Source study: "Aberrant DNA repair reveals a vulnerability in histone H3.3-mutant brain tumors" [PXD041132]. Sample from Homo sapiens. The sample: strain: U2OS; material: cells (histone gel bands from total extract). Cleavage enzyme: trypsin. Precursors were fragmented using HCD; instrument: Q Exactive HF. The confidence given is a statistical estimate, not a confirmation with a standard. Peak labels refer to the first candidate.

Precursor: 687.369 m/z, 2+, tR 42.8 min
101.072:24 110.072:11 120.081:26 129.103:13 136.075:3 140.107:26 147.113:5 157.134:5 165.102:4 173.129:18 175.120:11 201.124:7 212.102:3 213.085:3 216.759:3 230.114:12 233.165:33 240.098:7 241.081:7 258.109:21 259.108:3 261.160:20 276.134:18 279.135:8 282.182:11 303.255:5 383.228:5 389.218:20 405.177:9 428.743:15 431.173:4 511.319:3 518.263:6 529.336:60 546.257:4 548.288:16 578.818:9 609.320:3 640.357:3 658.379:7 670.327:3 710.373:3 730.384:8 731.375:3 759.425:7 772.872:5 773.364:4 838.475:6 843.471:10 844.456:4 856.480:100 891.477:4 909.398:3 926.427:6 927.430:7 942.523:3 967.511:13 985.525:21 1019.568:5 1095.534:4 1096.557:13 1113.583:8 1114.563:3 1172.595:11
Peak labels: {"147.113": "y1+ +K", "529.336": "y4+ +PK[+56.0262]T", "658.379": "y5+ +E", "759.425": "y6+ +T", "856.480": "y7+ +P", "428.743": "y7++", "985.525": "y8+ +E", "1113.583": "y9+ +Q", "261.160": "b2+ +IF", "389.218": "b3+ +Q", "518.263": "b4+ +E", "129.103": "y1-H2O+", "838.475": "y7-H2O+", "967.511": "y8-H2O+", "1096.557": "y9-NH3+", "548.288": "y9-H2O++", "233.165": "a2+", "230.114": "internal QE-CO", "240.098": "internal QE-H2O", "258.109": "internal QE", "276.134": "internal FQ", "282.182": "internal PK[+56.0262]", "383.228": "internal PK[+56.0262]T", "405.177": "internal FQE", "710.373": "internal PTEPK[+56.0262]T", "101.072": "Q immonium", "120.081": "F immonium"}
Match: IFQEPTEPK[+56.0262]TK
Certainty: strong, 90%
Formula: C63H100N14O20
Calculated monoisotopic mass: 1372.7238 Da
Share of listed intensity explained: 69%
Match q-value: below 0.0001
Species: Homo sapiens
Precursor neutral mass: 1372.723 Da
Stretches of unproven order: I1-F2, P8-T10